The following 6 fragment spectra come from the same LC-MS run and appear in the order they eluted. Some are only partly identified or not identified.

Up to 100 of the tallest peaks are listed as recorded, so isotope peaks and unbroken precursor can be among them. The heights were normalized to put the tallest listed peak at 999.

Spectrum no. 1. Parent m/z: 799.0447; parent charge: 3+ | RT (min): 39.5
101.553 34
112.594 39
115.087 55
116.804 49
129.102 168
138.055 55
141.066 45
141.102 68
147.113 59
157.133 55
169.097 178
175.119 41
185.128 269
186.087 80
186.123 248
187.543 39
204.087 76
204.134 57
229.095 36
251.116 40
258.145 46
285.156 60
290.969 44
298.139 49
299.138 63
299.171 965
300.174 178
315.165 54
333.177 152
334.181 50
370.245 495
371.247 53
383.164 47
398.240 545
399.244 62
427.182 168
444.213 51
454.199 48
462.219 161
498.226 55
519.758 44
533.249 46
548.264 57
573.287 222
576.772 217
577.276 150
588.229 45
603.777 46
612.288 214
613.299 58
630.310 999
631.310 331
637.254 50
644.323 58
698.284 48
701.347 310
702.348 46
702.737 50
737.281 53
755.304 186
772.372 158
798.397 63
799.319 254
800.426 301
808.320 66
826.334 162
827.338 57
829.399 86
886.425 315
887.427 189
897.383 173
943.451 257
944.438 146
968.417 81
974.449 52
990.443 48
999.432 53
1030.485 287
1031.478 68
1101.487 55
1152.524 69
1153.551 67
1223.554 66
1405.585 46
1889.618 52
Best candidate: LANVPSGGGGGGGGGGAAASGGGAAPAEE[Carbamidomethyl]K
Posterior probability: 70%
Observed mass: 2394.112 Da
Marked peaks:
mz,ion
147.113,y1
333.177,y2
462.219,y3
533.249,y4
630.310,y5
701.347,y6
772.372,y7
829.399,y8
886.425,y9
943.451,y10
1030.485,y11
999.432,y26 2+
185.128,b2
299.171,b3
398.240,b4
1152.524,b16
1223.554,b17
129.102,y1-H2O
315.165,y2-H2O
444.213,y3-H2O
612.288,y5-H2O
990.443,y26-H2O 2+
157.133,a2
370.245,a4
141.102,internal-AP-CO
169.097,internal-AP
186.087,internal-AN
229.095,internal-GGGG
285.156,internal-ANV
298.139,internal-PAE
300.174,b3 M+1
334.181,y2 M+1
371.247,a4 M+1
399.244,b4 M+1
631.310,y5 M+1
702.348,y6 M+1
887.427,y9 M+1

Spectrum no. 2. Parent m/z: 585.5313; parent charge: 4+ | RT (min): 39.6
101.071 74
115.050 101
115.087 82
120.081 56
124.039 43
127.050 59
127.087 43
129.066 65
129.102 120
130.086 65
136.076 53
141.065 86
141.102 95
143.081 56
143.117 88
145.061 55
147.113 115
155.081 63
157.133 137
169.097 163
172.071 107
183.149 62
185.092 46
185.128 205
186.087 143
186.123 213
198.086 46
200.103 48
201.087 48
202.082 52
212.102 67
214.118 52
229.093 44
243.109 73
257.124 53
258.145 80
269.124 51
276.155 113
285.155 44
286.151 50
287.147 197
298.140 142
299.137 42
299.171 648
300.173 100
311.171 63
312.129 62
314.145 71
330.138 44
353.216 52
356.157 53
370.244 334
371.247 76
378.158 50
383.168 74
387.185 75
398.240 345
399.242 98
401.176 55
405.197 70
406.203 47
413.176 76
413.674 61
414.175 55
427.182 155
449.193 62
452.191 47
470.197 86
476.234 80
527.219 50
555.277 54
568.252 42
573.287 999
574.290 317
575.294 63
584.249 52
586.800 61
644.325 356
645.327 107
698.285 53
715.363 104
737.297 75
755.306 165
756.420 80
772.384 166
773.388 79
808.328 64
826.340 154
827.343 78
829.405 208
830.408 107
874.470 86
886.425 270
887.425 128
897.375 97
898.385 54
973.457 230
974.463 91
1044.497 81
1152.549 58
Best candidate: LANVPSGGGGGGGGGGAAASGGGAAPAEEK as its M+1 isotope
Posterior probability: 99%
Bond coverage: 16 of 29; Observed mass: 2338.096 Da (M+1 peak)
Marked peaks:
mz,ion
147.113,y1
276.155,y2
405.197,y3
476.234,y4
573.287,y5
287.147,y5 2+
644.325,y6
715.363,y7
772.384,y8
829.405,y9
886.425,y10
973.457,y11
1044.497,y12
185.128,b2
299.171,b3
398.240,b4
1152.549,b16
129.102,y1-H2O
130.086,y1-NH3
258.145,y2-H2O
387.185,y3-H2O
555.277,y5-H2O
157.133,a2
370.244,a4
101.071,internal-GA-CO
115.050,internal-GG
115.087,internal-AA-CO
127.050,internal-SG-H2O
129.066,internal-GA
141.102,internal-AP-CO
143.081,internal-AA
145.061,internal-SG
169.097,internal-AP
172.071,internal-GGG
185.092,internal-PS
186.087,internal-AN
186.123,internal-NV-CO
200.103,internal-GAA
201.087,internal-AE
202.082,internal-SGG
214.118,internal-NV
229.093,internal-GGGG
243.109,internal-GGGA
257.124,internal-GGAA
285.155,internal-ANV
298.140,internal-PAE
299.137,internal-PSGG
311.171,internal-NVP
356.157,internal-PSGGG
413.176,internal-PSGGGG
427.182,internal-PAEE
300.173,b3 M+1
371.247,a4 M+1
399.242,b4 M+1
574.290,y5 M+1
575.294,y5 M+2
645.327,y6 M+1
773.388,y8 M+1
830.408,y9 M+1
887.425,y10 M+1
974.463,y11 M+1

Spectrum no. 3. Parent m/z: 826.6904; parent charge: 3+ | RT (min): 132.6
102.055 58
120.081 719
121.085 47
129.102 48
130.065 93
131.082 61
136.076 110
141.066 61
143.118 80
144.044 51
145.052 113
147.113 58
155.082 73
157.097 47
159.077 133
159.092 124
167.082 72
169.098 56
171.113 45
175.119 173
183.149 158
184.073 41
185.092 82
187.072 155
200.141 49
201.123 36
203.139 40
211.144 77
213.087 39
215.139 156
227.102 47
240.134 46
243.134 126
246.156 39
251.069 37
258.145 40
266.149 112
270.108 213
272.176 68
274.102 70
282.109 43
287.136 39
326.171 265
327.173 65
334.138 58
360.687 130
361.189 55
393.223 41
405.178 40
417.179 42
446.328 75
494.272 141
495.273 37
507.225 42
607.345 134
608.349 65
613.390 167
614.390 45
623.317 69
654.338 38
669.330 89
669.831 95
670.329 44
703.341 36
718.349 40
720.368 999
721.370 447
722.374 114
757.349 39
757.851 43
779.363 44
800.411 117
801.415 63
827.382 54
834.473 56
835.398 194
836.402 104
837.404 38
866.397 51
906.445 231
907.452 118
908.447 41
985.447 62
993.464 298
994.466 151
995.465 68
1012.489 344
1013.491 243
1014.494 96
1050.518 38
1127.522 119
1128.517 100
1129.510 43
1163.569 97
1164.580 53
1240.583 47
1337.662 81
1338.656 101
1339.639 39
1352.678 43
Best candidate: GEYPGDYGWDTAGLSADPETFAR as its M+3 isotope
Posterior probability: 90%
Bond coverage: 10 of 22; Observed mass: 2477.049 Da (M+3 peak)
Marked peaks:
mz,ion
175.119,y1
246.156,y2
393.223,y3
494.272,y4
623.317,y5
720.368,y6
360.687,y6 2+
835.398,y7
993.464,y9
1163.569,y11
187.072,b2
703.341,y6-NH3
159.077,a2
143.118,internal-GL-CO
155.082,internal-PG
171.113,internal-GL
185.092,internal-DP-CO
201.123,internal-LS
213.087,internal-DP
227.102,internal-PE
240.134,internal-GLS-H2O
258.145,internal-GLS
270.108,internal-PGD
274.102,internal-SAD
102.055,imm E
120.081,imm F
136.076,imm Y
159.092,imm W
121.085,imm F M+1
361.189,y6 2+ M+1
495.273,y4 M+1
721.370,y6 M+1
722.374,y6 M+2
836.402,y7 M+1
837.404,y7 M+2
994.466,y9 M+1
995.465,y9 M+2
1164.580,y11 M+1

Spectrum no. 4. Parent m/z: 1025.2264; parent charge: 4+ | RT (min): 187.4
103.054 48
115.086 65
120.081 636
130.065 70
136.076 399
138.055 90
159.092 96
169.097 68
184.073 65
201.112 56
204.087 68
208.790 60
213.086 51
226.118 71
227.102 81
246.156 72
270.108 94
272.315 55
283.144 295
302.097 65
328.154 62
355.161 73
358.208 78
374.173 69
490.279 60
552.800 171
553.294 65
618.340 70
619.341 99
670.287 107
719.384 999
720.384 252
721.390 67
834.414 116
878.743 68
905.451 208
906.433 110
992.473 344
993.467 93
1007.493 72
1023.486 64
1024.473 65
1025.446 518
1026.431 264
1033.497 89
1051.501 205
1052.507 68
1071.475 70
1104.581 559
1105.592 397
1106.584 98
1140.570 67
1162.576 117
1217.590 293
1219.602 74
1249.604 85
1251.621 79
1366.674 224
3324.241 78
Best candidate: SLGQNPTEAELQDM[Oxidation]INEVDADGN[Deamidated]GTIDFPEFIQLMAR as its M+2 isotope
Posterior probability: 50%
Observed mass: 4096.876 Da (M+2 peak)
Marked peaks:
mz,ion
246.156,y2
490.279,y4
618.340,y5
1104.581,y9
552.800,y9 2+
1366.674,y11
905.451,y16 2+
1140.570,b11
302.097,internal-DAD
374.173,internal-FPE
120.081,imm F
619.341,y5 M+1
1105.592,y9 M+1

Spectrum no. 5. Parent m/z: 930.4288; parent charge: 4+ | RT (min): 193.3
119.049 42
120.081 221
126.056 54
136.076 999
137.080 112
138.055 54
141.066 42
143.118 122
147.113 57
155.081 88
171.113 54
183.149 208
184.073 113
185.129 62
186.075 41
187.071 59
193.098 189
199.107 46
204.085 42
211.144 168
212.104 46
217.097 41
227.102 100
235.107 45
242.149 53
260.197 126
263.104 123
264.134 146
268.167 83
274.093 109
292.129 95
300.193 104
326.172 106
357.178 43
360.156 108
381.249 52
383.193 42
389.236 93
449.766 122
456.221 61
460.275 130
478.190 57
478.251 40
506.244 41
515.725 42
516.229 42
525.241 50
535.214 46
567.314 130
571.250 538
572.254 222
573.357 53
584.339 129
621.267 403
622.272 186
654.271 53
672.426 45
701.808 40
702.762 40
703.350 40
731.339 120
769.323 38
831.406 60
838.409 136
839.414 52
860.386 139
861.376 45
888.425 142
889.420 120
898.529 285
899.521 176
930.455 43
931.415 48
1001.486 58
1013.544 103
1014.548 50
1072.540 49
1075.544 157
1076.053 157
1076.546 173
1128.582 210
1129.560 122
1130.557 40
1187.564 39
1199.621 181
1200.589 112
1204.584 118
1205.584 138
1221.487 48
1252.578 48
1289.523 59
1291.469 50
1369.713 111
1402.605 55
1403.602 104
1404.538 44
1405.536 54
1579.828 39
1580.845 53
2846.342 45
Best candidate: FDESAYDSM[Oxidation]DNLYPGGPFDPLGLADDPEVLAELK as its M+2 isotope
Posterior probability: 90%
Bond coverage: 15 of 33; Observed mass: 3717.686 Da (M+2 peak)
Marked peaks:
mz,ion
147.113,y1
260.197,y2
389.236,y3
460.275,y4
573.357,y5
672.426,y6
898.529,y8
449.766,y8 2+
1013.544,y9
1128.582,y10
1199.621,y11
1369.713,y13
1579.828,y15
1075.544,y21 2+
263.104,b2
1404.538,b12
235.107,a2
212.104,internal-PGG
242.149,internal-GLA
268.167,internal-PLG
326.172,internal-DPL
357.178,internal-GLAD
360.156,internal-PFD
381.249,internal-PLGL
383.193,internal-DPLG
456.221,internal-PGGPF
567.314,internal-PLGLAD
571.250,internal-PGGPFD
120.081,imm F
136.076,imm Y
137.080,imm Y M+1
572.254,internal-PGGPFD M+1
1014.548,y9 M+1
1076.053,y21 2+ M+1
1076.546,y21 2+ M+2
1405.536,b12 M+1
1580.845,y15 M+1

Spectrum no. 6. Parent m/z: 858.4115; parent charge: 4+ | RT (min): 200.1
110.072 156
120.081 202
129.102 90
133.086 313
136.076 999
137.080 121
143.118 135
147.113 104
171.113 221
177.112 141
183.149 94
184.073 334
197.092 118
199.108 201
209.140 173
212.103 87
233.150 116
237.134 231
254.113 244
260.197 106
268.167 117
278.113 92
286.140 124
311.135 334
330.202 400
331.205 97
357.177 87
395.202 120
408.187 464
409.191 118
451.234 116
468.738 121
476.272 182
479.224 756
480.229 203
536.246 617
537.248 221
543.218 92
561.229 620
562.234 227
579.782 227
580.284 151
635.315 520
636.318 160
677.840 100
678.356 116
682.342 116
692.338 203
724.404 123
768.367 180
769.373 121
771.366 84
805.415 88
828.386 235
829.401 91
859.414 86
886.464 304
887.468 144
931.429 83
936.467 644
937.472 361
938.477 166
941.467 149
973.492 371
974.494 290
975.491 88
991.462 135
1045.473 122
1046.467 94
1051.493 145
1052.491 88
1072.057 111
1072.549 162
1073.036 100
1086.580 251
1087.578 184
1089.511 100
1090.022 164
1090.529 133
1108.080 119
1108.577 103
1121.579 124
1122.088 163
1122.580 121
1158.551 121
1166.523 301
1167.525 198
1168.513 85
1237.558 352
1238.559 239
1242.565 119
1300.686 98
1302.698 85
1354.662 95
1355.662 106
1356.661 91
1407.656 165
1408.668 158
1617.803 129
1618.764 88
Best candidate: VN[Ammonia-loss]GGPAGVGLDAVYPGGSFDPLGLADDPDTFSELK
Posterior probability: 70%
Observed mass: 3429.617 Da
Marked peaks:
mz,ion
147.113,y1
260.197,y2
476.272,y4
936.467,y8
468.738,y8 2+
1051.493,y9
1166.523,y10
1237.558,y11
1407.656,y13
1617.803,y15
1089.511,y21 2+
197.092,b2
254.113,b3
311.135,b4
408.187,b5
479.224,b6
536.246,b7
635.315,b8
692.338,b9
805.415,b10
129.102,y1-H2O
1072.549,b13-H2O
143.118,internal-GL-CO
171.113,internal-GL
212.103,internal-GGP
268.167,internal-PLG
286.140,internal-GLD
357.177,internal-GLDA
561.229,internal-PGGSFD
120.081,imm F
136.076,imm Y
137.080,imm Y M+1
409.191,b5 M+1
480.229,b6 M+1
537.248,b7 M+1
562.234,internal-PGGSFD M+1
636.318,b8 M+1
937.472,y8 M+1
938.477,y8 M+2
1052.491,y9 M+1
1090.022,y21 2+ M+1
1090.529,y21 2+ M+2
1167.525,y10 M+1
1238.559,y11 M+1
1408.668,y13 M+1

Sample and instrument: The sample was taken from Chlorella vulgaris. Conditions of this sample: material: whole cells; treatment: spark discharge; extract: pellet; time: directly processed. The sample was digested using trypsin. For these measurements the instrument was Q Exactive and fragmentation was done by HCD.